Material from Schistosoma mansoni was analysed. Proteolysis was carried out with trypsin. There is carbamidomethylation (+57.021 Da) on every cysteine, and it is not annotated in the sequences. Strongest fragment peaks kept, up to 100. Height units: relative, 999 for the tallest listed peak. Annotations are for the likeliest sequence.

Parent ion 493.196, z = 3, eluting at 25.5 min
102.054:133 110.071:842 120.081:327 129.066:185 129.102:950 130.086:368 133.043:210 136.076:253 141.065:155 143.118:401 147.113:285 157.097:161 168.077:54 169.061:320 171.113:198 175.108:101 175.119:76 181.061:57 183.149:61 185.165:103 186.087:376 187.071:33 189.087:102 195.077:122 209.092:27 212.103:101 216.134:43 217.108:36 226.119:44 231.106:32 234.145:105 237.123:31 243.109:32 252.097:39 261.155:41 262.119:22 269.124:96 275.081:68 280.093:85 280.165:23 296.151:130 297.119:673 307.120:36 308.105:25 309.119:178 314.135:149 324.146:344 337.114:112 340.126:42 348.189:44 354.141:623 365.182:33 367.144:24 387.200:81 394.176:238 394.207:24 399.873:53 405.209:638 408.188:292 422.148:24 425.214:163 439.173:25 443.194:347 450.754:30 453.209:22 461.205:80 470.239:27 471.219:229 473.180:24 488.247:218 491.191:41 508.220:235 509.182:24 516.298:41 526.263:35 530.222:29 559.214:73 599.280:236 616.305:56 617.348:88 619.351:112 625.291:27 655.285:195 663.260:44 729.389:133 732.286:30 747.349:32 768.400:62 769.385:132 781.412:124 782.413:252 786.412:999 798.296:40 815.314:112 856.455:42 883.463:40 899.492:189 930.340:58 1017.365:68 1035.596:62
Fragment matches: y1 +K 147.113, y2 +S 234.145, y3 +C 394.176, y4 +N 508.220, y5 +F 655.285, y6 +C 815.314, y7 +D 930.340, y8 +S 1017.365, y8²⁺ 509.182, b2 +HW 324.146, b3 +H 461.205, b3²⁺ 231.106, b5 +SD 663.260, y1-H2O 129.102, y1-NH3 130.086, y2-H2O 216.134, y4-NH3 491.191, y6-NH3 798.296, b3-H2O 443.194, b4-H2O 530.222, a2 296.151, internal HSD 340.126, internal CFN 422.148, Imm-H 110.071, Imm-F 120.081, Imm-C(cam) 133.043
Best match: HWHSDCFNCSK (confident, 99%)
Modified residues: only the fixed ones; Cleavages seen: 9 of 10; Organism: Schistosoma mansoni; Precursor neutral mass: 1476.566 Da; Order not fixed by the main ion series: H1-W2